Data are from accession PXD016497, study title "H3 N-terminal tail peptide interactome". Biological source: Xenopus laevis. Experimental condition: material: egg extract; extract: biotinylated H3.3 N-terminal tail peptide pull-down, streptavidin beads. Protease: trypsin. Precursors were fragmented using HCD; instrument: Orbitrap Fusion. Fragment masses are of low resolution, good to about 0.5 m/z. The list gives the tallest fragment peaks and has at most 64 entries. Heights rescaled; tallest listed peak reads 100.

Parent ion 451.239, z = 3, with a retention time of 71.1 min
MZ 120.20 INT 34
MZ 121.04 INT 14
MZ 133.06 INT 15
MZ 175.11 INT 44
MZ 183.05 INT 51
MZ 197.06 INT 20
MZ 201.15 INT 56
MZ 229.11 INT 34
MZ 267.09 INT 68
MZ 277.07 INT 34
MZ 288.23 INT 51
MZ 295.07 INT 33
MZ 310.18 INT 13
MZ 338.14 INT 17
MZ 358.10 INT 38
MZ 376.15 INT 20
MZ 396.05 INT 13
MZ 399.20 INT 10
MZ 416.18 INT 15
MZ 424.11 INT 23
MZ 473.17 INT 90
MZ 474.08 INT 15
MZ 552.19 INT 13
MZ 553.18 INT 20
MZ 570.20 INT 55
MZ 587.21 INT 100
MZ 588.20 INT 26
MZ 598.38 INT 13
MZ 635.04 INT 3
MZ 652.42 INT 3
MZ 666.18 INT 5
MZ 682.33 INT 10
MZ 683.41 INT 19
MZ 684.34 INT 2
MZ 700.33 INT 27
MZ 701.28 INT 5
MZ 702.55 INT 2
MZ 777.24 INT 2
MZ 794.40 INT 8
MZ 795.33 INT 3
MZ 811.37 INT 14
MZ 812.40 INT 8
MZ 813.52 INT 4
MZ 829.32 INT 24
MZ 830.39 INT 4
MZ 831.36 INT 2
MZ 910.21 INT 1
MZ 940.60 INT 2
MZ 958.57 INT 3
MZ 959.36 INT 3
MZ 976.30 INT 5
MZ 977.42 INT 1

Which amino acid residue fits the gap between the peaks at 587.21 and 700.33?
The gap is 113.12, which matches leucine or isoleucine (L/I), residue mass 113.08.

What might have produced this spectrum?
EVFFELNGQLR 99%

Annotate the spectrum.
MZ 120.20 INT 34 immonium F
MZ 121.04 INT 14 unassigned
MZ 133.06 INT 15 unassigned
MZ 175.11 INT 44 y1
MZ 183.05 INT 51 unassigned
MZ 197.06 INT 20 unassigned
MZ 201.15 INT 56 a2
MZ 229.11 INT 34 b2
MZ 267.09 INT 68 unassigned
MZ 277.07 INT 34 unassigned
MZ 288.23 INT 51 y2
MZ 295.07 INT 33 unassigned
MZ 310.18 INT 13 unassigned
MZ 338.14 INT 17 unassigned
MZ 358.10 INT 38 b3-H2O
MZ 376.15 INT 20 b3
MZ 396.05 INT 13 unassigned
MZ 399.20 INT 10 y3-NH3
MZ 416.18 INT 15 y3
MZ 424.11 INT 23 unassigned
MZ 473.17 INT 90 y4
MZ 474.08 INT 15 y4 isotope
MZ 552.19 INT 13 unassigned
MZ 553.18 INT 20 y9-H2O²⁺
MZ 570.20 INT 55 unassigned
MZ 587.21 INT 100 y5
MZ 588.20 INT 26 y5 isotope
MZ 598.38 INT 13 unassigned
MZ 635.04 INT 3 unassigned
MZ 652.42 INT 3 b5
MZ 666.18 INT 5 unassigned
MZ 682.33 INT 10 unassigned
MZ 683.41 INT 19 unassigned
MZ 684.34 INT 2 unassigned
MZ 700.33 INT 27 y6
MZ 701.28 INT 5 y6 isotope
MZ 702.55 INT 2 unassigned
MZ 777.24 INT 2 unassigned
MZ 794.40 INT 8 unassigned
MZ 795.33 INT 3 unassigned
MZ 811.37 INT 14 y7-H2O
MZ 812.40 INT 8 y7-H2O isotope
MZ 813.52 INT 4 unassigned
MZ 829.32 INT 24 y7
MZ 830.39 INT 4 y7 isotope
MZ 831.36 INT 2 unassigned
MZ 910.21 INT 1 unassigned
MZ 940.60 INT 2 unassigned
MZ 958.57 INT 3 unassigned
MZ 959.36 INT 3 y8-NH3
MZ 976.30 INT 5 y8
MZ 977.42 INT 1 y8 isotope